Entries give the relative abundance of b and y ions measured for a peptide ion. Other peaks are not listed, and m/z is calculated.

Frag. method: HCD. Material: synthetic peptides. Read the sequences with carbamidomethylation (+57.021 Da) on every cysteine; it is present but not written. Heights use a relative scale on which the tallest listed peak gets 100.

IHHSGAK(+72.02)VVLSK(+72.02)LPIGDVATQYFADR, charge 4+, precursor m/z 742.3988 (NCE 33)
(175.119 67) "y1"; (251.150 15) "b2"; (290.146 10) "y2"; (302.154 19) "b6^2+"; (361.183 37) "y3"
(388.209 15) "b3"; (402.212 71) "b7^2+"; (451.746 85) "b8^2+"; (475.241 5) "b4"; (501.280 70) "b9^2+"
(508.251 65) "y4"; (557.822 47) "b10^2+"; (601.338 7) "b11^2+"; (603.300 11) "b6"; (671.315 100) "y5"
(701.396 40) "b12^2+"; (726.859 23) "y13^2+"; (757.938 42) "b13^2+"; (799.373 56) "y6"; (803.416 38) "b7"
(806.464 5) "b14^2+"; (863.007 4) "b15^2+"; (900.421 80) "y7"; (902.484 62) "b8"; (949.031 9) "b17^2+"
(971.458 87) "y8"; (1001.553 58) "b9"; (1070.526 24) "y9"; (1114.637 41) "b10"; (1185.553 15) "y10"
(1201.669 20) "b11"; (1242.575 94) "y11"; (1355.659 9) "y12"; (1401.785 10) "b12"; (1452.712 50) "y13"
(1514.869 31) "b13"

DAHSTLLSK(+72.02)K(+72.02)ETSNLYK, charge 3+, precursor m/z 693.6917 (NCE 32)
(147.113 90) "y1"; (187.071 6) "b2"; (269.155 23) "y4^2+"; (310.176 64) "y2"; (324.130 22) "b3"
(411.162 17) "b4"; (413.209 33) "b8^2+"; (512.210 18) "b5"; (513.267 36) "b9^2+"; (527.774 11) "y8^2+"
(537.303 19) "y4"; (613.325 7) "b10^2+"; (624.335 39) "y5"; (625.294 100) "b6"; (627.832 12) "y9^2+"
(725.383 34) "y6"; (727.891 6) "y11^2+"; (738.378 39) "b7"; (825.410 65) "b8"; (854.425 63) "y7"
(885.449 2) "b15^2+"; (966.981 5) "b16^2+"; (982.520 2) "y16^2+"; (1025.526 48) "b9"; (1054.542 57) "y8"
(1254.658 8) "y9"

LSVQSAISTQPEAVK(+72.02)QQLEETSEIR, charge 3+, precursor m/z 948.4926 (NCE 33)
(175.119 47) "y1"; (201.123 13) "b2"; (288.203 49) "y2"; (300.192 15) "b3"; (417.246 12) "y3"
(428.250 23) "b4"; (504.278 33) "y4"; (515.282 6) "b5"; (586.320 30) "b6"; (605.325 44) "y5"
(699.404 20) "b7"; (716.868 5) "y11^2+"; (734.368 63) "y6"; (766.402 3) "y12^2+"; (786.436 8) "b8"
(863.411 93) "y7"; (866.442 5) "y14^2+"; (870.462 6) "b16^2+"; (914.968 27) "y15^2+"; (976.495 87) "y8"
(1015.542 21) "b10"; (1104.553 80) "y9"; (1170.600 4) "b21^2+"; (1232.612 100) "y10"; (1312.674 4) "b13"
(1411.743 4) "b14"; (1432.728 72) "y11"; (1531.796 21) "y12"; (1602.833 13) "y13"; (1828.929 16) "y15"

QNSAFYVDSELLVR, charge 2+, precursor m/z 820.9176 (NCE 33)
(175.119 17) "y1"; (243.109 9) "b2"; (330.141 6) "b3"; (401.178 8) "b4"; (548.246 7) "b5"
(1093.589 100) "y9"; (1240.657 59) "y10"

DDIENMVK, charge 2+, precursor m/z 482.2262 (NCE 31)
(147.113 43) "y1"; (231.061 53) "b2"; (246.181 26) "y2"; (344.145 7) "b3"; (367.199 8) "y6^2+"
(377.222 14) "y3"; (424.713 1) "y7^2+"; (473.188 5) "b4"; (491.265 40) "y4"; (620.307 100) "y5"
(718.271 3) "b6"; (733.391 60) "y6"; (817.340 1) "b7"; (848.418 6) "y7"

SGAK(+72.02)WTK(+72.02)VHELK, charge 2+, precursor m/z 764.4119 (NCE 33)
(145.061 18) "b2"; (147.113 19) "y1"; (216.098 21) "b3"; (260.197 23) "y2"; (389.239 13) "y3"
(416.214 40) "b4"; (526.298 58) "y4"; (556.809 2) "y8^2+"; (602.293 14) "b5"; (625.367 25) "y5"
(634.817 2) "b10^2+"; (656.867 17) "y9^2+"; (692.385 7) "y10^2+"; (703.341 3) "b6"; (720.896 3) "y11^2+"
(825.483 29) "y6"; (903.457 4) "b7"; (926.531 86) "y7"; (1002.525 2) "b8"; (1112.610 100) "y8"
(1139.584 4) "b9"; (1268.627 6) "b10"; (1312.726 11) "y9"; (1381.711 3) "b11"

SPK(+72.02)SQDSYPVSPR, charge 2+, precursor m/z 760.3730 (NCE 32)
(175.119 15) "y1"; (185.092 9) "b2"; (272.172 100) "y2"; (359.204 32) "y3"; (385.208 66) "b3"
(472.240 21) "b4"; (555.325 59) "y5"; (600.299 8) "b5"; (668.331 7) "y11^2+"; (715.326 7) "b6"
(716.857 30) "y12^2+"; (718.388 28) "y6"; (805.420 29) "y7"; (920.447 24) "y8"; (965.421 14) "b8"
(1048.506 30) "y9"; (1135.538 66) "y10"; (1248.574 11) "b11"; (1335.654 3) "y11"

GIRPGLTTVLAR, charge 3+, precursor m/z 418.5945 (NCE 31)
(123.582 1) "y2^2+"; (171.113 6) "b2"; (175.119 45) "y1"; (180.124 3) "y3^2+"; (212.637 1) "b4^2+"
(229.658 5) "y4^2+"; (241.148 2) "b5^2+"; (246.156 28) "y2"; (280.182 3) "y5^2+"; (297.690 4) "b6^2+"
(327.214 17) "b3"; (348.214 11) "b7^2+"; (359.240 100) "y3"; (398.737 3) "b8^2+"; (448.272 5) "b9^2+"
(458.309 52) "y4"; (481.288 35) "b5"; (504.814 1) "b10^2+"; (542.335 7) "y10^2+"; (559.356 45) "y5"
(594.372 47) "b6"; (660.404 13) "y6"; (695.420 14) "b7"; (796.468 11) "b8"; (830.509 1) "y8"
(895.536 2) "b9"

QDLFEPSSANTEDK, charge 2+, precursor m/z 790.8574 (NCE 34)
(147.113 10) "y1"; (244.093 36) "b2"; (262.140 7) "y2"; (357.177 39) "b3"; (474.717 3) "y9^2+"
(492.230 6) "y4"; (504.245 3) "b4"; (606.273 10) "y5"; (633.288 2) "b5"; (677.310 8) "y6"
(764.342 11) "y7"; (851.374 8) "y8"; (948.427 100) "y9"; (1077.469 19) "y10"; (1224.538 17) "y11"
(1337.622 6) "y12"

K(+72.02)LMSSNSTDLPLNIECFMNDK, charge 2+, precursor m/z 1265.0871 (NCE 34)
(147.113 8) "y1"; (262.140 16) "y2"; (314.207 100) "b2"; (376.183 34) "y3"; (445.248 82) "b3"
(507.223 34) "y4"; (532.280 10) "b4"; (654.292 35) "y5"; (1036.462 12) "b9"

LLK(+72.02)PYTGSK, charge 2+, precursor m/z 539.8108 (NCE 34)
(147.113 9) "y1"; (227.175 12) "b2"; (234.145 2) "y2"; (291.166 6) "y3"; (326.669 1) "y6^2+"
(392.214 17) "y4"; (426.727 14) "y7^2+"; (427.292 13) "b3"; (483.269 2) "y8^2+"; (555.277 8) "y5"
(652.330 100) "y6"; (852.446 38) "y7"; (965.530 6) "y8"

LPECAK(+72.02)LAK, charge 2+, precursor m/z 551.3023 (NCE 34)
(147.113 100) "y1"; (211.144 28) "b2"; (218.150 45) "y2"; (331.234 36) "y3"; (340.187 8) "b3"
(531.350 31) "y4"; (602.387 52) "y5"